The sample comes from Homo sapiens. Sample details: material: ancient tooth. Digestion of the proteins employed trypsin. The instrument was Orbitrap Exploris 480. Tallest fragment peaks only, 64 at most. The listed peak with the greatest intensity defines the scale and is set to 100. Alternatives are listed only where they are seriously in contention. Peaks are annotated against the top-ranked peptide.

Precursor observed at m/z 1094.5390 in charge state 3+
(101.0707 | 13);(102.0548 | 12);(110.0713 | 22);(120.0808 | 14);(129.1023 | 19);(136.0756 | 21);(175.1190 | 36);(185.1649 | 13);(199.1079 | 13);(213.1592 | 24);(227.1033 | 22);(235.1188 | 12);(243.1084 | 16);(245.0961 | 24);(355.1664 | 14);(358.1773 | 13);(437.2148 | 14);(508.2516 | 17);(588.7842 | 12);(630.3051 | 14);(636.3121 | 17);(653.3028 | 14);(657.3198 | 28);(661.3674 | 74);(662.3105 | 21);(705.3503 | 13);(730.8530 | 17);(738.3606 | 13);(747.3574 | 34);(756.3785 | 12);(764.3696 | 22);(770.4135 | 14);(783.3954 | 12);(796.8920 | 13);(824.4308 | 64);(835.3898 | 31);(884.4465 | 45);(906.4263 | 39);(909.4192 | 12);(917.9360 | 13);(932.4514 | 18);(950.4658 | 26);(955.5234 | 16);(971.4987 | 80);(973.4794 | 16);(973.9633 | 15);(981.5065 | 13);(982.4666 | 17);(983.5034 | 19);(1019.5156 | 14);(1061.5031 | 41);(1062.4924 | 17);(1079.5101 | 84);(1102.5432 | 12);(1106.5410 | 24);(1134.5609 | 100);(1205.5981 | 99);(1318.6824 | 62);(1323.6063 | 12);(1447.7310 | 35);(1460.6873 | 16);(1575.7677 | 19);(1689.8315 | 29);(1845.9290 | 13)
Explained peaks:
ion	m/z
y1 +R	175.12
y5	661.37
y6 +Y	824.43
y7 +F	971.50
y8 +Y	1134.56
y9 +A	1205.60
y10 +L	1318.68
y11 +E	1447.73
y13 +NQ	1689.83
y15 +GV	1845.93
b4	437.21
b5 +A	508.25
b6 +Q	636.31
b7 +Q	764.37
b8 +K(cm)	950.47
b9 +E	1079.51
b10^2 +P	588.78
b11 +M(ox)	1323.61
b11^2	662.31
b13^2 +IG	747.36
b14^2 +V	796.89
b16^2 +NQ	917.94
b17^2 +E	982.47
b8-18	932.45
b9-18	1061.50
b9-17	1062.49
b11-18^2	653.30
b13-18^2	738.36
b16-17^2	909.42
a1	102.05
int. EP-28	199.11
int. EP	227.10
int. NQ	243.11
int. PM(ox)	245.10
int. PM(ox)I	358.18
immonium Q	101.07
immonium H	110.07
immonium F	120.08
immonium Y	136.08
Peptide call: EGIHAQQK(cm)EPM(ox)IGVNQELAYFYPELFR (0.70); alternatively EGIHAQQK(cm)EP(ox)MIGVNQELAYFYPELFR (0.05); alternatively none of these (0.25)
The doubt is over which residue is modified.